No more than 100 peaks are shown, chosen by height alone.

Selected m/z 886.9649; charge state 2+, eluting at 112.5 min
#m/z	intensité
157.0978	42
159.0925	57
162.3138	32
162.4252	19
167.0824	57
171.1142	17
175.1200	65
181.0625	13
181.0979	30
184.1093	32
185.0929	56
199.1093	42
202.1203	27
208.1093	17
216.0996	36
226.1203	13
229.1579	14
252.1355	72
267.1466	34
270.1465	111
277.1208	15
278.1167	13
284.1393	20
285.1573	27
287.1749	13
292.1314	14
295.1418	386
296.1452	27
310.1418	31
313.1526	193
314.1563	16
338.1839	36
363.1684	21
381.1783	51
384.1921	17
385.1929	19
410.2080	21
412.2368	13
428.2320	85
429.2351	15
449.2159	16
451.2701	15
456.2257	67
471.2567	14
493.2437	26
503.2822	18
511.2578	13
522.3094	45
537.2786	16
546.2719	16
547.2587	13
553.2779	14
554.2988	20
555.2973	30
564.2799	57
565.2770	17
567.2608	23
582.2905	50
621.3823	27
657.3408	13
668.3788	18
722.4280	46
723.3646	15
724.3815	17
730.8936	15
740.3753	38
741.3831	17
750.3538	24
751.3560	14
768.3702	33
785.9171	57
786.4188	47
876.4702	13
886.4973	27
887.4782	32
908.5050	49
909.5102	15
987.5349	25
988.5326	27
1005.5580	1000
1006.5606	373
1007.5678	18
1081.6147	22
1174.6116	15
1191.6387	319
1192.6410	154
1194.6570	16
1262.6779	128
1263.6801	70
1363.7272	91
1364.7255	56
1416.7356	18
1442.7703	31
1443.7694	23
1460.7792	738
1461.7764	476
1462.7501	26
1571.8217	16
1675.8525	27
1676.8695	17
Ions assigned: y1 +R (175.1200); y2 +Y (338.1839); y3 +I (451.2701); y4 +A (522.3094); y5 +V (621.3823); y6 +T (722.4280); y7 +W (908.5050); y8 +P (1005.5580); y8^2 (503.2822); y9 +W (1191.6387); y10 +A (1262.6779); y11 +T (1363.7272); y12 +P (1460.7792); y12^2 (730.8936); y14 +SQ (1675.8525); b2 +PS (185.0929); b3 +Q (313.1526); b4 +P (410.2080); b5 +T (511.2578); b6 +A (582.2905); b7 +W (768.3702); y8-NH3 (988.5326); y9-NH3 (1174.6116); y12-H2O (1442.7703); y13-NH3 (1571.8217); y13-H2O^2 (785.9171); b2-H2O (167.0824); b3-H2O (295.1418); b5-H2O (493.2437); b6-H2O (564.2799); b7-H2O (750.3538); a2 (157.0978); a3 (285.1573); a6 (554.2988); a7 (740.3753); VA internal (171.1142); PT-H2O internal (181.0979); PT internal (199.1093); SQ internal (216.0996); QP internal (226.1203); PTA-H2O internal (252.1355); PTA internal (270.1465); WP internal (284.1393); PWT internal (385.1929); PTAW internal (456.2257); PTAWP internal (553.2779); PWTVA internal (555.2973); PWTVAI internal (668.3788); immonium W (159.0925); b3-H2O iso1 (296.1452); b3 iso1 (314.1563); a7 iso1 (741.3831); b7-H2O iso1 (751.3560); y13-H2O^2 iso1 (786.4188); y7 iso1 (909.5102); y8 iso1 (1006.5606); y8 iso2 (1007.5678); y9 iso1 (1192.6410); y10 iso1 (1263.6801); y11 iso1 (1364.7255); y12-H2O iso1 (1443.7694); y12 iso1 (1461.7764); y14 iso1 (1676.8695)
Sequence: PSQPTAWPWTVAIYR [99%]
Modifications: none
Calculated monoisotopic mass: 1771.9046 Da
Matched intensity: 87%
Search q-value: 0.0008
Source protein: Serine protease nudel (692672, A0A8R2C6P3)
Organism: Bombyx mori

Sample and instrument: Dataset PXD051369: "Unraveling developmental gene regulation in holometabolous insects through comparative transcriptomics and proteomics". The sample was sourced from Bombyx mori. The proteins had been digested by trypsin. Acquired on Orbitrap Exploris 480 with HCD.